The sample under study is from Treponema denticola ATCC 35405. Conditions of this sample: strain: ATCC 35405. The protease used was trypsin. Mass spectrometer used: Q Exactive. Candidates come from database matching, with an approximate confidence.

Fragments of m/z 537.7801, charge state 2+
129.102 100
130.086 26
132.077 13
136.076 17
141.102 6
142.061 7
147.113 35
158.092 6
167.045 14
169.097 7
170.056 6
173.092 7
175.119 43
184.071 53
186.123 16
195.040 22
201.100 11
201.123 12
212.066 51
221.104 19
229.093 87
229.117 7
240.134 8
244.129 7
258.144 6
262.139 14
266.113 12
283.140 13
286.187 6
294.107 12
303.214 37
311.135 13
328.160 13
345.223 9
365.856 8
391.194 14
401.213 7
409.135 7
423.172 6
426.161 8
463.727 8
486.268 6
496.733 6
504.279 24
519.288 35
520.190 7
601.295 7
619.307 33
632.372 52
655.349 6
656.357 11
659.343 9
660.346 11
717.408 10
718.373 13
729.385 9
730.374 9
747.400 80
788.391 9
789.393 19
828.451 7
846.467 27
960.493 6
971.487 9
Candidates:
* NNVDITDRK	secure, 99%
PTMs: none; Chemical formula: C43H75N15O17; Monoisotopic mass: 1073.5465 Da; Mass error: -0.8 ppm; Backbone bonds with an ion: 6 of 8; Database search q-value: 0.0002; Observed mass: 1073.546 Da; Stretches of unproven order: T6-D7
Interpreted peaks: 129.10: y1-18, 130.09: y1-17, 147.11: y1, 201.10: a2, 201.12: internal DI-28, 212.07: b2-17, 229.09: b2, 229.12: internal DI, 286.19: y2-17, 303.21: y2, 311.14: b3-17, 328.16: b3, 401.21: y3-17, 426.16: b4-17, 486.27: internal ITDR, 519.29: y4, 632.37: y5, 729.39: y6-18, 730.37: y6-17, 747.40: y6, 828.45: y7-18, 846.47: y7